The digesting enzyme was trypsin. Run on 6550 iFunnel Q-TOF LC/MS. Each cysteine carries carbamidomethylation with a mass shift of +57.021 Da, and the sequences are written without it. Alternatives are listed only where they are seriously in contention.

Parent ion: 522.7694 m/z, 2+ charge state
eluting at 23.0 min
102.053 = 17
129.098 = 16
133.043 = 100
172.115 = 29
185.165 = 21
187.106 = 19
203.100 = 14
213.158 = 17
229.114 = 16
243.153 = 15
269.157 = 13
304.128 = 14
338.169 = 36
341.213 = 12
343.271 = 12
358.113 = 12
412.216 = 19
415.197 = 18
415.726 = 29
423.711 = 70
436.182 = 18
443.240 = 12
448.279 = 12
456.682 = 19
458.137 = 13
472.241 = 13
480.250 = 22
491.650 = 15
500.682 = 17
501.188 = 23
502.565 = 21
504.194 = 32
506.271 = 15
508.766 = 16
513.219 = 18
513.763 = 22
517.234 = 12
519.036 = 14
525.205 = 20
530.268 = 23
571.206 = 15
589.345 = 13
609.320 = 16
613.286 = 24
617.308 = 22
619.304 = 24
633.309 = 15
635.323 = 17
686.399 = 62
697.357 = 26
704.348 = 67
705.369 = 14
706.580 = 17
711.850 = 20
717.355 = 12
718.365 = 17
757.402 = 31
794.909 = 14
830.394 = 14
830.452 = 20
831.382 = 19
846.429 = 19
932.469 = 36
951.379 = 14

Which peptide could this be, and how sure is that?
TPCPGPFLR
Confidence: secure

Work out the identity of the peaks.
133.043 [imm C(cam)], 415.197 [y(7)-NH3++], 423.711 [y(7)++], 472.241 [y(8)++], 513.219 [b(5)], 513.763 [prec-H2O++], 589.345 [y(5)], 686.399 [y(6)], 846.429 [y(7)]

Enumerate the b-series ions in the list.
b5.

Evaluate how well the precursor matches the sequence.
Referenced to the computed m/z of 522.7684, the error is +1.9 ppm.

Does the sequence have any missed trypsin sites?
None.